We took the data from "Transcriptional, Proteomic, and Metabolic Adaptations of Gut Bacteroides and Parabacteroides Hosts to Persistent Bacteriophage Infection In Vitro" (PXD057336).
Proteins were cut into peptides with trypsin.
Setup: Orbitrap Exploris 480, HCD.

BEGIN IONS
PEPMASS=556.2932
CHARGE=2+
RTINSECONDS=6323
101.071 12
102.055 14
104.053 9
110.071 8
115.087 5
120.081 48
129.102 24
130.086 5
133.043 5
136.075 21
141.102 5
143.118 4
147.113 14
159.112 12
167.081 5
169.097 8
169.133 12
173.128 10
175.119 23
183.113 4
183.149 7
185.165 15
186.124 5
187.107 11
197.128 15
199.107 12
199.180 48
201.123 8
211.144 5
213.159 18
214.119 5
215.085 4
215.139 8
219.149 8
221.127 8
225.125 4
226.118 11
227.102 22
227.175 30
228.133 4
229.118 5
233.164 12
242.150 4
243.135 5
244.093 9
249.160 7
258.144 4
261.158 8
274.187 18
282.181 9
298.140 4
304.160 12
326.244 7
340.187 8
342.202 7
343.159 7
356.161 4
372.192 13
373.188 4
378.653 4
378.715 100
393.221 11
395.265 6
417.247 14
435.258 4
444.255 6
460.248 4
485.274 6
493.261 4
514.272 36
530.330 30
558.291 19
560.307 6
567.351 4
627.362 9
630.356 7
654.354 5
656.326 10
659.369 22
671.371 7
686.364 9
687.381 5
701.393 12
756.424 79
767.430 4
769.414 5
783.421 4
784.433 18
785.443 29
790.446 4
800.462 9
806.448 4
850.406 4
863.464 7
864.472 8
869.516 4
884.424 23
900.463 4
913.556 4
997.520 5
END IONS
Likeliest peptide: [Gln->pyro-Glu]-QMLPELIER
Confidence: very strong, 99%
Calculated monoisotopic mass: 1110.5743 Da; Error: -2.2 ppm; Share of listed intensity explained: 28%; Backbone bonds with an ion: 7 of 8; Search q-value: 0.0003; Measured neutral mass: 1110.572 Da
Ion assignments: immonium Q (101.071) | immonium E (102.055) | immonium M (104.053) | y1 (175.119) | a2 (215.085) | y2 (304.160) | int. LPE (340.187) | b3 (356.161) | y6^2 (378.715) | y3 (417.247) | y7^2 (435.258) | y4 (530.330) | y5 (659.369) | y6 (756.424) | y7 (869.516)